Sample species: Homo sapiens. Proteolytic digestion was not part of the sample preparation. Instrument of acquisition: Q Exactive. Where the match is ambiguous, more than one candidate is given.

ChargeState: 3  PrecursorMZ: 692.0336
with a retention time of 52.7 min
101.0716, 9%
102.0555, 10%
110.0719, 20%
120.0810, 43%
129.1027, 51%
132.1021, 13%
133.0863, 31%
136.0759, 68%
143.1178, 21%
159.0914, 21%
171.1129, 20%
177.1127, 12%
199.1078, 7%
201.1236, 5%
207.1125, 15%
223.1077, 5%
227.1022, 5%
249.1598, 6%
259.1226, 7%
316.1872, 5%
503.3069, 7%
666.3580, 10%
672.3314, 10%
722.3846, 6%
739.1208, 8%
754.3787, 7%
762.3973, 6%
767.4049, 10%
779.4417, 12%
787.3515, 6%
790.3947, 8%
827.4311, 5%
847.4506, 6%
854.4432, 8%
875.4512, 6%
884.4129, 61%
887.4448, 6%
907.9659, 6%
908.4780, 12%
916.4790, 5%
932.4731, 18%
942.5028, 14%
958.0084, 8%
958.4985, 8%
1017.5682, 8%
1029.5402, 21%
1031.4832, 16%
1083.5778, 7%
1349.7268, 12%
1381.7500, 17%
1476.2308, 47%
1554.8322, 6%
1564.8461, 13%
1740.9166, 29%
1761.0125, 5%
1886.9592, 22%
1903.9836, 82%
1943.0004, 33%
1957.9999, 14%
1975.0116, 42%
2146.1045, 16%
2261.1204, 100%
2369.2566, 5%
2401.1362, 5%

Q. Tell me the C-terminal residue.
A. L/I, leucine or isoleucine.

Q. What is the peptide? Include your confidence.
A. VAYWRQAGLSYIRYSQI [very strong, 99%]

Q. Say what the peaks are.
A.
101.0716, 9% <imm(Q)>
102.0555, 10% <?>
110.0719, 20% <?>
120.0810, 43% <?>
129.1027, 51% <?>
132.1021, 13% <y1>
133.0863, 31% <?>
136.0759, 68% <imm(Y)>
143.1178, 21% <a2>
159.0914, 21% <imm(W)>
171.1129, 20% <b2>
177.1127, 12% <?>
199.1078, 7% <?>
201.1236, 5% <internal LS>
207.1125, 15% <?>
223.1077, 5% <?>
227.1022, 5% <?>
249.1598, 6% <?>
259.1226, 7% <?>
316.1872, 5% <?>
503.3069, 7% <?>
666.3580, 10% <y5>
672.3314, 10% <?>
722.3846, 6% <?>
739.1208, 8% <?>
754.3787, 7% <?>
762.3973, 6% <?>
767.4049, 10% <?>
779.4417, 12% <y6>
787.3515, 6% <?>
790.3947, 8% <?>
827.4311, 5% <?>
847.4506, 6% <?>
854.4432, 8% <?>
875.4512, 6% <b7>
884.4129, 61% <?>
887.4448, 6% <?>
907.9659, 6% <b15²⁺>
908.4780, 12% <?>
916.4790, 5% <?>
932.4731, 18% <b8>
942.5028, 14% <y7>
958.0084, 8% <?>
958.4985, 8% <?>
1017.5682, 8% <?>
1029.5402, 21% <y8>
1031.4832, 16% <?>
1083.5778, 7% <?>
1349.7268, 12% <?>
1381.7500, 17% <?>
1476.2308, 47% <?>
1554.8322, 6% <y13>
1564.8461, 13% <b13>
1740.9166, 29% <y14>
1761.0125, 5% <?>
1886.9592, 22% <y15-NH3>
1903.9836, 82% <y15>
1943.0004, 33% <b16>
1957.9999, 14% <y16-NH3>
1975.0116, 42% <y16>
2146.1045, 16% <?>
2261.1204, 100% <?>
2369.2566, 5% <?>
2401.1362, 5% <?>